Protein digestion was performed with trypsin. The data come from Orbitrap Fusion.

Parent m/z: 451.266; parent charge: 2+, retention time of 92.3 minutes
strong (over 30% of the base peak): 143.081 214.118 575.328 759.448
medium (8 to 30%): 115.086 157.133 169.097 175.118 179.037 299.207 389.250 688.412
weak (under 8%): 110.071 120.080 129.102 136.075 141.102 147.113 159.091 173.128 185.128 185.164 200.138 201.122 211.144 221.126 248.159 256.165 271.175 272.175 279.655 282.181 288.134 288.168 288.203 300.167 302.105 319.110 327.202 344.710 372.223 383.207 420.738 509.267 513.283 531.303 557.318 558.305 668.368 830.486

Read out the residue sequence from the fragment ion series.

The precursor ion at m/z 451.266 carries charge 2+, so its neutral mass is 900.517 Da.

y series | from C-terminus | start H2O + H+ (19.018):
y1 175.118: +156.100 = R
y2 288.203: +113.085 = L/I
y3 389.250: +101.047 = T
y4 575.328: +186.078 = W
y5 688.412: +113.084 = L/I
y6 759.448: +71.036 = A
y7 830.486: +71.038 = A
Subtract the last y ion from the whole peptide (MH+): 71.04 = A

b-ion ladder, read starting at the N-terminus, from a single proton (1.007):
b2 143.081: +142.074 = tentatively A + A
b3 214.118: +71.037 = A
b4 327.202: +113.084 = L/I
b5 513.283: +186.081 = W
Whole peptide (MH+, less water) minus the last b ion: 370.23 = a gap of unknown composition

AAAIWTLR matches; calculated mass 900.518 Da. These steps cannot tell L from I.

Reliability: high
Annotation: 575.328 [y4], 214.118 [b3], 759.448 [y6], 143.081 [b2], 688.412 [y5], 115.086 [a2], 157.133 [int(AI-CO)], 389.250 [y3], 175.118 [y1], 299.207 [a4], 279.655 [y4-NH3^2+], 185.128 [int(AI)], 558.305 [y4-NH3], 557.318 [y4-H2O], 830.486 [y7], 288.203 [y2], 159.091 [W immonium], 288.168 [y4^2+], 327.202 [b4], 344.710 [y5^2+], 372.223 [y3-NH3], 271.175 [y2-NH3], 256.165 [int(AAI)], 272.175 [int(IW-CO)], 300.167 [int(IW)], 288.134 [int(WT)], 513.283 [b5]